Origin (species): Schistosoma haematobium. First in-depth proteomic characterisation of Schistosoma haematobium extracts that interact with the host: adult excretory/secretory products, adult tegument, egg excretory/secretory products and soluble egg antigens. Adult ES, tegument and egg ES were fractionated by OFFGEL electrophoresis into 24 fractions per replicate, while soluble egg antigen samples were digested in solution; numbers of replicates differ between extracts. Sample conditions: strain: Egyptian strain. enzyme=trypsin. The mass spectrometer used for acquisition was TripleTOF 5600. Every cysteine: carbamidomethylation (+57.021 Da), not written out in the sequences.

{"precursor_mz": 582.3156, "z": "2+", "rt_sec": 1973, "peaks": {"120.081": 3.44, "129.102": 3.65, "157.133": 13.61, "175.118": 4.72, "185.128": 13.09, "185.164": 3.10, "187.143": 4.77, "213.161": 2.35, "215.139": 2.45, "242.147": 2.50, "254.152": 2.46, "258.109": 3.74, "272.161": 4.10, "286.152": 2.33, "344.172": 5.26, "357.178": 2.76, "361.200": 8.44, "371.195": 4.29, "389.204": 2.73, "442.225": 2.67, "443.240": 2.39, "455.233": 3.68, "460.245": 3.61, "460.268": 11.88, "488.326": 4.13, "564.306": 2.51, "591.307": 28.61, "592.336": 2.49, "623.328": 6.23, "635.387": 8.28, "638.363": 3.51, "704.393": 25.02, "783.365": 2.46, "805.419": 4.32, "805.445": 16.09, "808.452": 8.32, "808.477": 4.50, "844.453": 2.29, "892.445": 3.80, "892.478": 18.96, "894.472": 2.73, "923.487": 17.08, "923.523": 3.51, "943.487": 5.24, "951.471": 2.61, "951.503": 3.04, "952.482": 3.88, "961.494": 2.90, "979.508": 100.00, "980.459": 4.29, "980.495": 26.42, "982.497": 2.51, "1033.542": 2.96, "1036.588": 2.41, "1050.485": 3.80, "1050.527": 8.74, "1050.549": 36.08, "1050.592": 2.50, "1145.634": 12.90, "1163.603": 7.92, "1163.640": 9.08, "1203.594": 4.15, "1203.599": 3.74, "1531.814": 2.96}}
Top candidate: IASSTLMVWR
Est. probability: 99%
Alternatives: none close
Mods: none | Share of listed intensity explained: 58% | Source protein: Severin (AG8_2, A0A094ZM00) | Residues: 45-54 | Protein's organism: Schistosoma haematobium
Marked peaks: 157.133 = a2+, 175.118 = y1+, 185.128 = b2+, 215.139 = internal TL, 254.152 = b3-H2O+, 272.161 = b3+, 344.172 = y2-NH3+, 361.200 = y2+, 389.204 = internal SSTL, 442.225 = b5-H2O+, 443.240 = y3-NH3+, 460.245 = b5+, 460.268 = y3+, 591.307 = y4+, 704.393 = y5+, 805.445 = y6+, 892.478 = y7+, 961.494 = y8-H2O+, 979.508 = y8+, 1050.549 = y9+